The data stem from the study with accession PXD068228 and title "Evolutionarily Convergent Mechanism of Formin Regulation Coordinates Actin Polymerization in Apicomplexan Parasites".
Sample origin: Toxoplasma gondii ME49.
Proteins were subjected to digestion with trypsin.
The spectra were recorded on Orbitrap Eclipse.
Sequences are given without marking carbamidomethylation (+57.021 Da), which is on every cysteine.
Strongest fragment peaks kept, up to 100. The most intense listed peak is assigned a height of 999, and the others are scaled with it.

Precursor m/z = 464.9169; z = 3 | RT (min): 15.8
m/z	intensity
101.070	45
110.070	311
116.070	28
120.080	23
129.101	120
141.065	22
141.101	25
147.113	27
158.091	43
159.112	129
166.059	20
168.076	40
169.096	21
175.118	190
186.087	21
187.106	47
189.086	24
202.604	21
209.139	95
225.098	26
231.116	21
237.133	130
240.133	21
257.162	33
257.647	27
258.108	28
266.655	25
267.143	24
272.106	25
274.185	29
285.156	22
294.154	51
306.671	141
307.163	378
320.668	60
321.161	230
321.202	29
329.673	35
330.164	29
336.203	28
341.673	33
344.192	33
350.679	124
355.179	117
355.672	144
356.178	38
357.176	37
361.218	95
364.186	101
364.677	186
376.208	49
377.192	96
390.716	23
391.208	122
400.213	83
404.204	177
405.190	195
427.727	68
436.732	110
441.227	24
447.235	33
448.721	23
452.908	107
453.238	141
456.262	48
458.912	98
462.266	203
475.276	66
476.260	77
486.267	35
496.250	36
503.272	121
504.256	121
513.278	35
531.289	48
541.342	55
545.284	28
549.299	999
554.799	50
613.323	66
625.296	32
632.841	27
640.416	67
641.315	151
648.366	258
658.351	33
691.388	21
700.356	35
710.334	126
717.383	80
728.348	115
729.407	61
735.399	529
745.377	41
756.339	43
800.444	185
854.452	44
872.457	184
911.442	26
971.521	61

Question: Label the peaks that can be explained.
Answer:
175.118 → y1 +R
274.185 → y2 +V
361.218 → y3 +S
462.266 → y4 +T
549.299 → y5 +S
648.366 → y6 +V
735.399 → y7 +S
872.457 → y8 +H
436.732 → y8(2+)
971.521 → y9 +V
486.267 → y9(2+)
554.799 → y10(2+) +H
632.841 → y12(2+) +GV
186.087 → b2 +QG
285.156 → b3 +V
329.673 → b6(2+) +HVH
745.377 → b7 +S
344.192 → y3-NH3
531.289 → y5-H2O
717.383 → y7-H2O
854.452 → y8-H2O
427.727 → y8-H2O(2+)
168.076 → b2-H2O
267.143 → b3-H2O
404.204 → b4-H2O
405.190 → b4-NH3
202.604 → b4-H2O(2+)
503.272 → b5-H2O
504.256 → b5-NH3
641.315 → b6-NH3
320.668 → b6-H2O(2+)
321.161 → b6-NH3(2+)
728.348 → b7-NH3
364.186 → b7-H2O(2+)
364.677 → b7-NH3(2+)
101.070 → a1
158.091 → a2
257.162 → a3
458.912 → precursor-H2O(3+)
159.112 → internal-SV-CO
169.096 → internal-SV-H2O
187.106 → internal-SV
189.086 → internal-ST
209.139 → internal-VH-CO
225.098 → internal-HS
237.133 → internal-VH
294.154 → internal-GVH
336.203 → internal-VHV
110.070 → H immonium

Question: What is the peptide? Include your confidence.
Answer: QGVHVHSVSTSVR, 0.99

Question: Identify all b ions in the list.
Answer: b2, b3, b6 and b7.

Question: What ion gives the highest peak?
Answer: The ion observed at m/z 549.299 is y5. It represents the last 5 residues (STSVR), charge 1+.

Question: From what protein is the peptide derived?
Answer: NUP210 Ig-like domain-containing protein (TGME49_297745, S8GJZ6), residues 1317 to 1329.